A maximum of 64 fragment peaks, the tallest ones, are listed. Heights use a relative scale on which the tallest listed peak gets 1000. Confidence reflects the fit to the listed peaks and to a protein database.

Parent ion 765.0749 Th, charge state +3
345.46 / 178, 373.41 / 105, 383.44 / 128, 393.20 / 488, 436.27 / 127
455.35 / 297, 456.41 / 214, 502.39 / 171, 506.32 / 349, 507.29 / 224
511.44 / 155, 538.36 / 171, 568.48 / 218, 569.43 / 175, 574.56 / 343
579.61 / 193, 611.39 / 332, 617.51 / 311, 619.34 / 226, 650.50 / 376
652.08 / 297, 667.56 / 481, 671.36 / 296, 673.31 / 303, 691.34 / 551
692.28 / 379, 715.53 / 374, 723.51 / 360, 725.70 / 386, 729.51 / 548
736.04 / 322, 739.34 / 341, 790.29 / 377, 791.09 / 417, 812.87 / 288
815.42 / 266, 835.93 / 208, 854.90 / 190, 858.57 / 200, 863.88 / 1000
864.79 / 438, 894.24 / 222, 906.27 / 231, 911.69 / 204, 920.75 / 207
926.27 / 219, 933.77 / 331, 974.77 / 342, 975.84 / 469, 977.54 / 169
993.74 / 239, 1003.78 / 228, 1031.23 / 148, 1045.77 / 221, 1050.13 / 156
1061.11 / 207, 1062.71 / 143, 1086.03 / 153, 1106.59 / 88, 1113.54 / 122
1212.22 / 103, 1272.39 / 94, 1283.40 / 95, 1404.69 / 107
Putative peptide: [+42.0106]-LGELLFPSSLAGETLGSFSGLR
Conf.: 0.40
Annotation: {"863.88": "y17++", "729.51": "b14++", "790.29": "y16++", "715.53": "b6+", "723.51": "y7+", "455.35": "b4+", "1003.78": "b20++", "568.48": "b5+", "579.61": "y5+", "345.46": "y3+"}

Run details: Organism of origin: Homo sapiens. Conditions of this sample: strain: MDA-MB-231; material: cells; extract: avidin pulldown of biotinylated proteins. Digested with trypsin. Instrument for these spectra: LTQ Orbitrap Velos. Fragments were measured at unit resolution, so match them within 0.5 m/z.